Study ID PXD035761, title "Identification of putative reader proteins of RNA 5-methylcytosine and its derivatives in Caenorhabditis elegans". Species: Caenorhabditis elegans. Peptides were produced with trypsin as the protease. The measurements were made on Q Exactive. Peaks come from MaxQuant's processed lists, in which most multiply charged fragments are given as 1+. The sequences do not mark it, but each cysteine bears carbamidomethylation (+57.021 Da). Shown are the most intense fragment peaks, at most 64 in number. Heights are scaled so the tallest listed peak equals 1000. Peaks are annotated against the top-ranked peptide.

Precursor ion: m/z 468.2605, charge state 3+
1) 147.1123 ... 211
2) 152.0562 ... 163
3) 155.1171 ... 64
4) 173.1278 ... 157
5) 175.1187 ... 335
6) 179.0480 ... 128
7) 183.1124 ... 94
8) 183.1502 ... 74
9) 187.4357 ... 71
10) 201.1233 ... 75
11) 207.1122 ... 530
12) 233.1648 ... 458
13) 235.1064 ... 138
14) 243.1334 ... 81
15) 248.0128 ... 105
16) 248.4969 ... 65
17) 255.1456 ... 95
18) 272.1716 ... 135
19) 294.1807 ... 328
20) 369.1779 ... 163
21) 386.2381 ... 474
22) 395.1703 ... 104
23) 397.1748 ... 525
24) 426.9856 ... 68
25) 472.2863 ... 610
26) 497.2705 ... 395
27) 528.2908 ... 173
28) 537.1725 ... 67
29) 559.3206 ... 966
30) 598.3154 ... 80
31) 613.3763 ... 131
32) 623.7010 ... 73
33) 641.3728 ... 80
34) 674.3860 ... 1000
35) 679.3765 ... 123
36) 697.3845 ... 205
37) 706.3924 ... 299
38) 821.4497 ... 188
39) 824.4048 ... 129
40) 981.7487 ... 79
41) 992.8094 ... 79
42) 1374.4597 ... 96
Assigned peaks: y1 at 175.1187, y2 at 272.1716, y4 at 472.2863, y5 at 559.3206, y6 at 706.3924, b2 at 201.1233, b6 at 598.3154, b7 at 697.3845, y2-NH3 at 255.1456, b2-H2O at 183.1124, b7-H2O at 679.3765, a2 at 173.1278, int. PDGV at 369.1779
Best match: SLKPDGVFSSIPR [firm]
Modifications: none
Molecular formula: C63H103N17O19
Calculated mass: 1401.7616 Da
Species: Caenorhabditis elegans
Neutral mass: 1401.760 Da